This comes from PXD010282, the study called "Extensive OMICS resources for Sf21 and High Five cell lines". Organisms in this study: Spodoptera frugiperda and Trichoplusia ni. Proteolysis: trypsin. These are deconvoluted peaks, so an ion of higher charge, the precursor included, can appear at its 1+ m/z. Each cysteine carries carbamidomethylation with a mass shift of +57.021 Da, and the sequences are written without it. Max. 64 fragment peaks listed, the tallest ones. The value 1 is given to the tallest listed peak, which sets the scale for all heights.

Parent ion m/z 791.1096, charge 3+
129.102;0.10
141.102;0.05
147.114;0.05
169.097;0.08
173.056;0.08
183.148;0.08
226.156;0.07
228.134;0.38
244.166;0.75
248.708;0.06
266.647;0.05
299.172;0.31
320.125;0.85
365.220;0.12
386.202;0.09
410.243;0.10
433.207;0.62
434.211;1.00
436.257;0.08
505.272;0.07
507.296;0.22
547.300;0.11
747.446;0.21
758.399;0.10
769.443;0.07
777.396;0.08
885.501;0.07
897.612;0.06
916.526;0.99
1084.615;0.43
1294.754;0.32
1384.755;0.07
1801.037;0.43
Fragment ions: 147.114 y_1 +K | 244.166 y_2 +P | 410.243 y_9²⁺ | 916.526 y_10 +P | 1084.615 y_12 +PA | 1294.754 y_14 +PL | 1801.037 y_20 | 228.134 b_2 +[Carbamyl]-LA | 299.172 b_3 +A | 386.202 b_4 +S | 1384.755 b_15 | 226.156 y_2-H2O | 129.102 a_1 | 141.102 AP-CO internal | 169.097 AP internal | 365.220 PPVA internal | 436.257 PPVAA internal | 507.296 PPVAAA internal
Candidate: [Carbamyl]-LAASGQPPVAAAPLPAPPPAAAPAPK
Est. probability: 35%
Neutral mass: 2370.307 Da